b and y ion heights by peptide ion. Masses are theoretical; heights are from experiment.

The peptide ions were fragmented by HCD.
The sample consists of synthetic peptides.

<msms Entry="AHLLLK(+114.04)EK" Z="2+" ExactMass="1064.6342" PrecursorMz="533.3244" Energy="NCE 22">
<mz>147.113 209.103 276.155 322.187 435.271 497.806 518.293 548.355 631.377 744.461 790.493 857.545 919.536</mz>
<int>8 77 4 45 17 29 21 12 23 56 9 100 7</int>
<assignment>"y1" "b2" "y2" "b3" "b4" "y7^2" "y3" "b5" "y4" "y5" "b6" "y6" "b7"</assignment>
</msms>

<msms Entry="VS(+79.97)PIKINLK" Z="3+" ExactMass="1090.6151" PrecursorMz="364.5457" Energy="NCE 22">
<mz>147.113 244.166 260.197 267.074 364.127 374.240 413.281 477.211 487.324 496.781 615.419 728.503</mz>
<int>11 3 4 23 1 10 100 2 23 32 35 14</int>
<assignment>"y1" "y4^2" "y2" "b2" "b3" "y3" "y7^2" "b4" "y4" "y8^2" "y5" "y6"</assignment>
</msms>

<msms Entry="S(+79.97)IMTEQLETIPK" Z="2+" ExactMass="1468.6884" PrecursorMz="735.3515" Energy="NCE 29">
<mz>147.113 244.166 281.090 357.250 412.130 458.297 587.340 595.310 700.424 828.483 957.525 1058.573 1189.613</mz>
<int>9 100 21 12 10 9 15 6 17 22 25 61 22</int>
<assignment>"y1" "y2" "b2" "y3" "b3" "y4" "y5" "y10^2" "y6" "y7" "y8" "y9" "y10"</assignment>
</msms>

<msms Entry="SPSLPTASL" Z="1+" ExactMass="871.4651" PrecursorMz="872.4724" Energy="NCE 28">
<mz>185.092 219.134 272.124 290.171 385.208 391.219 482.261 488.271 583.309 601.356 654.346 741.378 785.440</mz>
<int>3 1 8 3 9 2 2 100 4 7 10 5 2</int>
<assignment>"b2" "y2" "b3" "y3" "b4" "y4" "b5" "y5" "b6" "y6" "b7" "b8" "y8"</assignment>
</msms>

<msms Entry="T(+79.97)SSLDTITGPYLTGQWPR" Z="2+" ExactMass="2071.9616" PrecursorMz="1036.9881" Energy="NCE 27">
<mz>269.053 272.172 356.085 458.251 643.331 744.379 745.394 857.463 859.449 1117.579 1174.600 1275.648 1388.732 1489.780 1604.807</mz>
<int>4 19 3 11 16 18 6 8 7 51 72 100 17 10 6</int>
<assignment>"b2" "y2" "b3" "y3" "y5" "y6" "y13^2" "y7" "y15^2" "y9" "y10" "y11" "y12" "y13" "y14"</assignment>
</msms>

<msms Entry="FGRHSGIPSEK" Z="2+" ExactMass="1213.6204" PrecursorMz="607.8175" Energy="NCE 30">
<mz>147.113 276.155 361.198 363.187 378.201 426.727 460.240 470.243 498.257 534.765 642.311 717.378 755.395 854.437 939.480 1068.522</mz>
<int>41 10 7 6 8 2 78 2 2 13 10 2 100 5 8 20</int>
<assignment>"y1" "y2" "b3" "y3" "b7^2" "b8^2" "y4" "b9^2" "b4" "b10^2" "b6" "y7" "b7" "y8" "b9" "b10"</assignment>
</msms>

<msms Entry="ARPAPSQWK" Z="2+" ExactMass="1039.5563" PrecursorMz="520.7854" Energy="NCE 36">
<mz>147.113 228.146 247.148 290.664 333.192 396.235 548.283 580.320 645.336 708.379 813.425 894.458</mz>
<int>42 32 10 5 38 30 5 28 28 100 21 14</int>
<assignment>"y1" "b2" "b5^2" "b6^2" "y2" "b4" "y4" "b6" "y5" "b7" "y7" "b8"</assignment>
</msms>

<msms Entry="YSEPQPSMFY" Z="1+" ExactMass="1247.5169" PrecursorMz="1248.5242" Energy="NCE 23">
<mz>380.145 477.198 605.257 644.275 702.309 772.333 789.341 869.386 920.382 998.429 1067.450 1085.461</mz>
<int>1 1 18 85 3 2 6 100 30 11 34 1</int>
<assignment>"b3" "b4" "b5" "y5" "b6" "y6" "b7" "y7" "b8" "y8" "b9" "y9"</assignment>
</msms>